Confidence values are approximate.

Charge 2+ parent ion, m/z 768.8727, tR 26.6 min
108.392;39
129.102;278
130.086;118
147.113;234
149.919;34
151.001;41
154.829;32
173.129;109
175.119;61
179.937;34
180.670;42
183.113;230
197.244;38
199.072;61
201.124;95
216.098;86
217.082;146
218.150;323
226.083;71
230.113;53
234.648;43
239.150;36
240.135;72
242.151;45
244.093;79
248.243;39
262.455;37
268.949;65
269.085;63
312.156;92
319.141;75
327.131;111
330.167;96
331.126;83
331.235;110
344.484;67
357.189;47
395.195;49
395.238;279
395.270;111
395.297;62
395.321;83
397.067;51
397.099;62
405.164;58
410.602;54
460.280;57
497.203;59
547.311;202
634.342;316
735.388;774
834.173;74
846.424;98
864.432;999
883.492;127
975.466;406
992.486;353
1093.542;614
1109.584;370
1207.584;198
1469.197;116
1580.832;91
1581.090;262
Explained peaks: y1 (147.113), y2 (218.150), y3 (331.235), y4 (460.280), y5 (547.311), y6 (634.342), y7 (735.388), y8 (864.432), y9 (992.486), y10 (1093.542), y11 (1207.584), b2 (201.124), b3 (330.167), y1-H2O (129.102), y1-NH3 (130.086), y8-H2O (846.424), y9-NH3 (975.466), b2-H2O (183.113), b3-H2O (312.156), a2 (173.129), SE-H2O internal (199.072), NT internal (216.098), SE internal (217.082), EN-H2O internal (226.083), TQ internal (230.113), EN internal (244.093), SEN internal (331.126), ETSS internal (405.164)
Proposed peptide: LSENTQETSSEIAK
Assignment confidence: 0.99
Close rivals: none
Formula: C62H105N17O28
Theoretical neutral mass: 1535.7315 Da
Error: -0.4 ppm
Bonds covered: 12 of 13
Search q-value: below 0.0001
Neutral mass: 1535.731 Da
Order not fixed by the main ion series: L1-S2

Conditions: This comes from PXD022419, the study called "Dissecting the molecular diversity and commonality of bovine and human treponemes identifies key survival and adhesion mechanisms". Recorded for this sample: organism: Treponema phagedenis; material: cell pellet. Cleaved with trypsin. MS used: Q Exactive.